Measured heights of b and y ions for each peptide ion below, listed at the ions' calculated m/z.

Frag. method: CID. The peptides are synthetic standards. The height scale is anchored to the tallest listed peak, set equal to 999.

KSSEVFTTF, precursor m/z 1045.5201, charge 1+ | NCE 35
917.425;11 [y8]
880.441;999 [b8]
830.393;9 [y7]
779.393;573 [b7]
743.361;110 [y6]
678.346;482 [b6]
614.318;60 [y5]
531.277;280 [b5]
515.250;54 [y4]
432.209;71 [b4]
368.182;20 [y3]
303.166;3 [b3]

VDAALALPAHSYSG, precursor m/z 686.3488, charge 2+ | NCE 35
1296.658;1 [b13]
1272.622;1 [y13]
1209.626;159 [b12]
1157.595;16 [y12]
1086.558;28 [y11]
1046.563;18 [b11]
1015.521;114 [y10]
959.531;15 [b10]
902.437;386 [y9]
831.400;390 [y8]
822.472;11 [b9]
751.435;6 [b8]
718.315;999 [y7]
654.382;599 [b7]
648.833;165 [b13^2]
621.263;14 [y6]
605.317;70 [b12^2]
579.301;13 [y12^2]
550.226;23 [y5]
543.783;3 [y11^2]
541.298;230 [b6]
523.785;9 [b11^2]
508.264;4 [y10^2]
480.269;2 [b10^2]
470.261;111 [b5]
451.722;1 [y9^2]
413.167;6 [y4]
359.661;1 [y7^2]
357.177;33 [b4]
326.135;4 [y3]
286.140;27 [b3]
215.103;10 [b2]

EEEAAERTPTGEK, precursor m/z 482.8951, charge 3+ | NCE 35
1059.543;1 [y10]
1013.453;1 [b9]
916.401;1 [b8]
815.353;1 [b7]
788.426;1 [y7]
659.318;14 [y12^2]
659.252;14 [b6]
650.786;16 [b12^2]
632.325;83 [y6]
594.796;378 [y11^2]
586.265;132 [b11^2]
531.277;518 [y5]
530.275;857 [y10^2]
530.209;857 [b5]
507.230;2 [b9^2]
494.757;999 [y9^2]
459.238;843 [y8^2]
459.172;843 [b4]
458.704;49 [b8^2]
434.225;43 [y4]
408.180;7 [b7^2]
394.717;318 [y7^2]
388.135;13 [b3]
333.177;19 [y3]
316.666;27 [y6^2]
276.155;9 [y2]
266.142;193 [y5^2]
259.092;15 [b2]
217.616;2 [y4^2]
167.092;8 [y3^2]
147.113;8 [y1]

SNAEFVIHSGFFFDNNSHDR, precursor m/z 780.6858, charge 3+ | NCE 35
1826.813;1 [b16]
1712.770;2 [b15]
1598.727;30 [b14]
1579.667;6 [y13]
1483.700;3 [b13]
1442.608;43 [y12]
1355.576;39 [y11]
1336.632;92 [b12]
1298.555;27 [y10]
1189.564;104 [b11]
1151.486;95 [y9]
1127.009;10 [y19^2]
1042.495;93 [b10]
1034.469;691 [y17^2]
1025.956;185 [b18^2]
1004.418;186 [y8]
985.474;61 [b9]
969.948;999 [y16^2]
957.426;17 [b17^2]
913.910;24 [b16^2]
898.442;131 [b8]
896.414;660 [y15^2]
857.350;245 [y7]
856.889;19 [b15^2]
846.879;878 [y14^2]
799.867;13 [b14^2]
790.337;317 [y13^2]
761.383;30 [b7]
742.354;255 [b13^2]
742.323;255 [y6]
721.808;208 [y12^2]
678.292;100 [y11^2]
648.299;130 [b6]
628.280;96 [y5]
595.285;39 [b11^2]
576.247;146 [y9^2]
549.230;68 [b5]
514.237;162 [y4]
502.713;96 [y8^2]
429.178;62 [y7^2]
427.205;71 [y3]
402.162;67 [b4]
371.665;71 [y6^2]
290.146;39 [y2]
273.119;82 [b3]

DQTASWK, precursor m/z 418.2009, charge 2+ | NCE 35
720.367;3 [y6]
689.289;26 [b6]
592.309;999 [y5]
503.210;25 [b5]
491.261;233 [y4]
360.687;25 [y6^2]
345.140;85 [b3]
333.192;42 [y2]
246.134;11 [y4^2]
244.093;461 [b2]
147.113;48 [y1]

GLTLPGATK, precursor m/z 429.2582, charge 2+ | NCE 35
800.488;7 [y8]
711.404;39 [b8]
687.404;998 [y7]
610.356;61 [b7]
586.356;654 [y6]
482.297;19 [b5]
473.272;999 [y5]
400.747;742 [y8^2]
385.245;671 [b4]
376.219;36 [y4]
344.205;280 [y7^2]
319.198;11 [y3]
272.160;263 [b3]
248.160;53 [y2]
237.140;10 [y5^2]
171.113;239 [b2]
147.113;35 [y1]

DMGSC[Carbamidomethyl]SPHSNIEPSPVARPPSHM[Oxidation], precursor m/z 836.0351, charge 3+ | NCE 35
1922.848;1 [b18]
1766.747;4 [b17]
1695.710;4 [b16]
1634.796;2 [y15]
1499.589;102 [b14]
1433.721;5 [y13]
1412.557;4 [b13]
1320.636;23 [y12]
1315.504;750 [b12]
1196.036;6 [y22^2]
1191.594;436 [y11]
1186.462;162 [b11]
1171.026;169 [b22^2]
1130.515;267 [y21^2]
1102.497;94 [b21^2]
1102.005;94 [y20^2]
1094.541;109 [y10]
1073.378;56 [b10]
1058.981;178 [b20^2]
1058.489;178 [y19^2]
1010.454;26 [b19^2]
1007.509;521 [y9]
978.473;161 [y18^2]
961.928;344 [b18^2]
959.335;43 [b9]
934.957;326 [y17^2]
910.456;90 [y8]
886.431;87 [y16^2]
883.877;21 [b17^2]
872.303;46 [b8]
848.359;17 [b16^2]
811.388;222 [y7]
774.385;65 [y14^2]
750.298;127 [b14^2]
740.351;109 [y6]
735.244;78 [b7]
717.364;28 [y13^2]
660.822;43 [y12^2]
658.256;103 [b12^2]
638.191;36 [b6]
596.301;999 [y11^2]
593.734;53 [b11^2]
584.250;287 [y5]
551.159;26 [b5]
547.774;66 [y10^2]
537.192;14 [b10^2]
504.258;575 [y9^2]
487.197;13 [y4]
480.171;6 [b9^2]
406.198;25 [y7^2]
391.128;39 [b4]
390.144;17 [y3]
370.679;21 [y6^2]
304.096;23 [b3]
303.112;15 [y2]
247.075;15 [b2]
244.102;3 [y4^2]